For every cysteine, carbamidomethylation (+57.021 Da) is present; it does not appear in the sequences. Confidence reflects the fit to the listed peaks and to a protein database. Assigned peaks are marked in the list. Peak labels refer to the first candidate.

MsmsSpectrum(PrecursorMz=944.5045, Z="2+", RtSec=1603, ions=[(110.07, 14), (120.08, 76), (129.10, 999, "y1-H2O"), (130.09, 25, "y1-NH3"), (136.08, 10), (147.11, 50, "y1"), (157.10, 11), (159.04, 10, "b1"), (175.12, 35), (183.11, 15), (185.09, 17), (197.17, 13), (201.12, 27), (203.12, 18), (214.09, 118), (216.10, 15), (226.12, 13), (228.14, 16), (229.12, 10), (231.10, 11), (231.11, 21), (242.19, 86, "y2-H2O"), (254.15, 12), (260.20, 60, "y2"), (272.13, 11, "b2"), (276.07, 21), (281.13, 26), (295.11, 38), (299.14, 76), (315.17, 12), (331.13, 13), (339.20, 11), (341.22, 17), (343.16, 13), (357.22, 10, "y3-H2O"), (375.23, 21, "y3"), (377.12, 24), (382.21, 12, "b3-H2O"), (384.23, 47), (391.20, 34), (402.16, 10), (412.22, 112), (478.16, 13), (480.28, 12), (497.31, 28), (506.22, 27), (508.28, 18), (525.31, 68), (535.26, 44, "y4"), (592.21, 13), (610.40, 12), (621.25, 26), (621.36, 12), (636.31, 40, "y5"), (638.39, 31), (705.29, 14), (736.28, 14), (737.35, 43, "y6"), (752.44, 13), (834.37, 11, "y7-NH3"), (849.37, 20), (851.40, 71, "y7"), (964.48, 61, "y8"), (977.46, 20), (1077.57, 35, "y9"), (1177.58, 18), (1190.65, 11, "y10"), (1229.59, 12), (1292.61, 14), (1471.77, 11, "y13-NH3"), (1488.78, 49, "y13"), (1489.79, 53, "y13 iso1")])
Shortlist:
1. [+43.0058]-DLKPSNLLLNTTCDLK (likely, 70%)
2. [+43.0058]-DLKPSNLLINTTCDLK (unlikely, 25%)
Leucine and isoleucine cannot be told apart here.
Looks chimeric with: FM[+15.9949]ATNDLMTELQKDSIKLDDDSER (3+, m/z 944.45): y1 175.12, b2 295.11, y3 391.20, y4 506.22, y5 621.25, y6 736.28, y7 849.37, y8 977.46, y10 1177.58, y11 1292.61

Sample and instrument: This one is from Homo sapiens. Conditions of this sample: clinical group: histologically normal; time: fetal; material: ovary; extract: basic reversed-phase peptide fractionation; method: basic reversed-phase fractionation, LTQ Orbitrap Velos; fraction: 20. Protein digestion was performed with trypsin. Fragmentation was carried out by HCD.